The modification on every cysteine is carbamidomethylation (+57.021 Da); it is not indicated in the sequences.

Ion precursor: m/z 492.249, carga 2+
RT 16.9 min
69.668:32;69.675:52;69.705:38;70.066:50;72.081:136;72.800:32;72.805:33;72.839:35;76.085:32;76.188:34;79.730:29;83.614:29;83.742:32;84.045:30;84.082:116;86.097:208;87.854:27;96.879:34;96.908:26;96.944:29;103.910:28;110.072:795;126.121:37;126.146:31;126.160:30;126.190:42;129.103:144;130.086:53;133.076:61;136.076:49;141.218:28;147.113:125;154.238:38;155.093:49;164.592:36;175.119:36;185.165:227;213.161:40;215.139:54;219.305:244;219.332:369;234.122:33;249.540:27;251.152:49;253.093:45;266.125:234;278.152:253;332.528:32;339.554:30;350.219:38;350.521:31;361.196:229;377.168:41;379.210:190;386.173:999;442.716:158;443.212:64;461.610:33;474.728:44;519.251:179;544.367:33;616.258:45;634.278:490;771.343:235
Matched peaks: {"72.08": "imm. V", "84.05": "imm. E-H2O", "86.10": "imm. L/I", "110.07": "imm. H", "175.12": "y1", "185.17": "a2", "213.16": "b2", "251.15": "int(LH)", "253.09": "int(HD)", "350.22": "b3", "377.17": "y6-H2O++", "386.17": "y6++", "442.72": "y7++", "519.25": "y4", "634.28": "y5", "771.34": "y6"}
Rank 1: VLHDETNR (prob. 95%)
Modified residues: none
Molecular formula: C40H66N14O15
Monoisotopic mass: 982.4832 Da
Intensity explained: 52%
Protein's organism: Drosophila melanogaster
Precursor neutral mass: 982.483 Da
Stretches of unproven order: E5-N7

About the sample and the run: Sample source (organism): Drosophila melanogaster. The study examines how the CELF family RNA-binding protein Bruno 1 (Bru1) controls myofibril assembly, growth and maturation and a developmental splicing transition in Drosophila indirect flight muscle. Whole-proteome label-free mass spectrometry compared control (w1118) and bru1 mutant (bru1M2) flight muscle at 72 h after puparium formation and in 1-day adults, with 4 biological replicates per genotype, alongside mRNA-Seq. Sample details: material: flight muscle. Protein cleavage by trypsin. Setup: Q Exactive HF, HCD.